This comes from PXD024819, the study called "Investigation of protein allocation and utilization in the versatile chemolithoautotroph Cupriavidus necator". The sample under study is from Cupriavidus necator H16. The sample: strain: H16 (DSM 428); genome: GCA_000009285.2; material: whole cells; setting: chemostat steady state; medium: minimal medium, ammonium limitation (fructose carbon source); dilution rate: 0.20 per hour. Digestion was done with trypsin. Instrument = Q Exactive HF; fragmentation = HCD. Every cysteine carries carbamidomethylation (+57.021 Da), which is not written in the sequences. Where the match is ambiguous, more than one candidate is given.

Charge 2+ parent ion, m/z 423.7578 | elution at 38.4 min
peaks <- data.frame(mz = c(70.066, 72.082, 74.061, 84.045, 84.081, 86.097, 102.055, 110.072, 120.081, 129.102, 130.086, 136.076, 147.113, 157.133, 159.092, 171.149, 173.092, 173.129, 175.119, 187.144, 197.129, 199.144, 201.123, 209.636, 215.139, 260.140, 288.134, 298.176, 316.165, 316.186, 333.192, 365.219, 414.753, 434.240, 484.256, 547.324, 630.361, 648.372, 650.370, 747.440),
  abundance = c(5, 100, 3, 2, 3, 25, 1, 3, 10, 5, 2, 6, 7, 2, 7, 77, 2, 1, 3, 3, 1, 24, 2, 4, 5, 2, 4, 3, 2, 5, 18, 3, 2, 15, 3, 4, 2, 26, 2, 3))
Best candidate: VVTLTWK (firm, 99%)
Mods: none
Formula: C41H67N9O10
Precursor error: -0.0 ppm
Explained intensity: 90%
Bonds covered: 6 of 6
Protein: ABC transporter permease (H16_A1414, Q0KBS2)
Protein positions: 178-184
Taxon: Cupriavidus necator
Order not fixed by the main ion series: none
Peak annotations: Imm-V at 72.082; a(2) at 171.149; y(5) at 648.372; Imm-L/I at 86.097; b(2) at 199.144; y(2) at 333.192; y(3) at 434.240; y(1) at 147.113; Imm-W at 159.092; internal-TLT at 316.186; y(1)-H2O at 129.102; internal-TL at 215.139; y(4) at 547.324; internal-TW at 288.134; internal-TL-CO at 187.144; internal-TLT-H2O at 298.176; Imm-K-NH3 at 84.081; y(6) at 747.440; Imm-T at 74.061; y(6)-H2O(2+) at 365.219; internal-TW-CO at 260.140; y(1)-NH3 at 130.086; parent-H2O(2+) at 414.753; y(5)-H2O at 630.361; internal-VT at 201.123; y(2)-NH3 at 316.165; internal-TL-H2O at 197.129; internal-VT-CO at 173.129